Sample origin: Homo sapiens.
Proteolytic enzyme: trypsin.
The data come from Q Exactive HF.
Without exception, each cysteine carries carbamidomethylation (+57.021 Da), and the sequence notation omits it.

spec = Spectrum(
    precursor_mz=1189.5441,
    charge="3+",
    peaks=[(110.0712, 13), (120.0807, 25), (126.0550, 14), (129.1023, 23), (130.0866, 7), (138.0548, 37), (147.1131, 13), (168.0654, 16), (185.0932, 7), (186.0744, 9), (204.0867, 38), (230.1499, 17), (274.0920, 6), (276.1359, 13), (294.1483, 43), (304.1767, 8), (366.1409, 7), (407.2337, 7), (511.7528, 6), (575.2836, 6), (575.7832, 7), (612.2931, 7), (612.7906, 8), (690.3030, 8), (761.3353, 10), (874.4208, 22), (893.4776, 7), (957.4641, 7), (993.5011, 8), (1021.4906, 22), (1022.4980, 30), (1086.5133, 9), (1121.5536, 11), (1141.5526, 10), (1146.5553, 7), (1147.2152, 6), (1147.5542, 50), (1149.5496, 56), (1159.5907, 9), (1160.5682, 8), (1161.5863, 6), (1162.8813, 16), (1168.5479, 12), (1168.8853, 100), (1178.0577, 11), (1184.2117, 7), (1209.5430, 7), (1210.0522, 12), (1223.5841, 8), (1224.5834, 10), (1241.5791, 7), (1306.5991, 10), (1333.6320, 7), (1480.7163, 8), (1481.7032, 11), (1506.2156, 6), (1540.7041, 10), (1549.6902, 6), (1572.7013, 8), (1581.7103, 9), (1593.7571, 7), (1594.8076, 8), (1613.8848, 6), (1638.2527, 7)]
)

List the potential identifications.
1) FRCPEALFQPSFLGM[Oxidation]ESCGIHETTFNSIM[Oxidation]K (confident)

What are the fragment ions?
147.1131  y1
294.1483  y2
407.2337  y3
957.4641  y8
1086.5133  y9
1223.5841  y10
612.2931  y10++
1209.5430  y21++
304.1767  b2
690.3030  b5
761.3353  b6
874.4208  b7
1021.4906  b8
1149.5496  b9
575.2836  b9++
1333.6320  b11
1480.7163  b12
1593.7571  b13
129.1023  y1-H2O
130.0866  y1-NH3
230.1499  y2-CH4SO
276.1359  y2-H2O
893.4776  y8-CH4SO
993.5011  a8
1121.5536  a9
110.0712  imm. H
120.0807  imm. F
575.7832  b9++ M+1
612.7906  y10++ M+1
1210.0522  y21++ M+1
1224.5834  y10 M+1

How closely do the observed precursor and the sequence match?
The mass error is -0.9 ppm, as the calculated m/z is 1189.5452.

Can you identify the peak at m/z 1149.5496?
m/z 1149.5496 corresponds to b9, i.e. the first 9 residues (FRCPEALFQ), charge 1+.

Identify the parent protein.
Actin, cytoplasmic 2 (ACTG1, P63261), residues 255 to 284 (shared; other genes: 1).